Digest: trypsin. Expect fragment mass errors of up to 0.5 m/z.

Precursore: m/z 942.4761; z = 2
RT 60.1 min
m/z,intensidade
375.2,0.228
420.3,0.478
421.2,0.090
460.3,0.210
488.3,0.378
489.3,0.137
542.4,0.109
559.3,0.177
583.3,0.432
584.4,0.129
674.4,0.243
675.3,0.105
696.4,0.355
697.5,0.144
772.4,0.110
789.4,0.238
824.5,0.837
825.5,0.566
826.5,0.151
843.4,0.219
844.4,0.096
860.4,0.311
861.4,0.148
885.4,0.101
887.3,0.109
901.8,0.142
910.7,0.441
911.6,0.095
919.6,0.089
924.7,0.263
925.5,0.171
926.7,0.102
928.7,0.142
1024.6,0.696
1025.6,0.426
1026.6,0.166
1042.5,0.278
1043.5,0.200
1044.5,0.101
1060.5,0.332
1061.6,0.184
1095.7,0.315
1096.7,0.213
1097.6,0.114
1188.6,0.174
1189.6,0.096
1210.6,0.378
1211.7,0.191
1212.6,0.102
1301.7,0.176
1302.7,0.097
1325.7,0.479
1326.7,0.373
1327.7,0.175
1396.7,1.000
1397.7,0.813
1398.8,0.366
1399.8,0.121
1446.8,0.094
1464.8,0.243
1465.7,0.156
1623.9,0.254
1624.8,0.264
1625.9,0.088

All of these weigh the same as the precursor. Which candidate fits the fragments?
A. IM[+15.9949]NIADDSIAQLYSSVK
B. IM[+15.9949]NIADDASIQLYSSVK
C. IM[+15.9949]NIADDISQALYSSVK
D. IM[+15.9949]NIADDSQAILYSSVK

IM[+15.9949]NIADDASIQLYSSVK, listed as B.

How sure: 99%
Ion assignments: b3 375.2, y4 420.3, y4 isotope 421.2, a4 460.3, b4 488.3, b4 isotope 489.3, b5-NH3 542.4, b5 559.3, y5 583.3, y5 isotope 584.4, b6 674.4, b6 isotope 675.3, y6 696.4, y6 isotope 697.5, b7-NH3 772.4, b7 789.4, y7 824.5, y7 isotope 825.5, b8-NH3 843.4, b8-NH3 isotope 844.4, b8 860.4, b8 isotope 861.4, y8-H2O 919.6, y9 1024.6, y9 isotope 1025.6, b10-H2O 1042.5, b10 1060.5, b10 isotope 1061.6, y10 1095.7, y10 isotope 1096.7, b11 1188.6, b11 isotope 1189.6, y11 1210.6, y11 isotope 1211.7, b12 1301.7, b12 isotope 1302.7, y12 1325.7, y12 isotope 1326.7, y13 1396.7, y13 isotope 1397.7, b13 1464.8, b13 isotope 1465.7, y15 1623.9, y15 isotope 1624.8